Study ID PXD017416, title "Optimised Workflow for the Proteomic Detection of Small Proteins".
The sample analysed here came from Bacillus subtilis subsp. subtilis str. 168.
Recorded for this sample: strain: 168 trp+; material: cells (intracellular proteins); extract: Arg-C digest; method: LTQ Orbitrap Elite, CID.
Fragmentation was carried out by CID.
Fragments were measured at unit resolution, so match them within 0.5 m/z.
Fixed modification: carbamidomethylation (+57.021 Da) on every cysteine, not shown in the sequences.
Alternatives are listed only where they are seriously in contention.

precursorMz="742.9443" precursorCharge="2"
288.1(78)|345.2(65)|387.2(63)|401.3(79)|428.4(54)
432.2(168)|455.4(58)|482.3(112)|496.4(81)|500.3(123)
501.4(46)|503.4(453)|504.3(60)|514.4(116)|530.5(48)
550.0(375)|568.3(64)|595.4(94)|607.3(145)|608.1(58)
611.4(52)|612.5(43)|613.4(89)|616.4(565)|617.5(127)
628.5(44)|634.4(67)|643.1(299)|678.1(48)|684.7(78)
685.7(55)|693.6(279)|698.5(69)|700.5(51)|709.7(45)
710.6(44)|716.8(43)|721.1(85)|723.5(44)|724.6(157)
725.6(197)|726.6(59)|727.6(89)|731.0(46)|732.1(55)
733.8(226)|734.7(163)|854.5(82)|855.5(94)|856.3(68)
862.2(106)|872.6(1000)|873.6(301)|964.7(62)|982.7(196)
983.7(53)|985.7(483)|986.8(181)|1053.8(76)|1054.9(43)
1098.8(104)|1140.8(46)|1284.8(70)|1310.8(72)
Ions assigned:
- 345.2: y3
- 432.2: y4
- 503.4: y5
- 616.4: y6
- 872.6: y8
- 985.7: y9
- 1098.8: y10
- 550.0: y10++
- 607.3: y11++
- 1284.8: y12
- 643.1: y12++
- 693.6: y13++
- 387.2: b4
- 500.3: b5
- 613.4: b6
- 982.7: b9
- 1053.8: b10
- 1140.8: b11
- 1310.8: b13
- 855.5: y8-NH3
- 482.3: b5-H2O
- 595.4: b6-H2O
- 723.5: b7-H2O
- 964.7: b9-H2O
- 733.8: precursor-H2O++
- 501.4: b5 M+1
- 504.3: y5 M+1
- 617.5: y6 M+1
- 873.6: y8 M+1
- 983.7: b9 M+1
- 986.8: y9 M+1
- 1054.9: b10 M+1
Top candidate: VTADLIQKIASAVR [confident]
PTMs: none | Elemental formula: C65H117N19O20 | Monoisotopic mass: 1483.8722 Da | Mass error: +1.2 ppm | Backbone bonds with an ion: 11 of 13 | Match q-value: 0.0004 | Taxon: Bacillus subtilis | Measured neutral mass: 1483.874 Da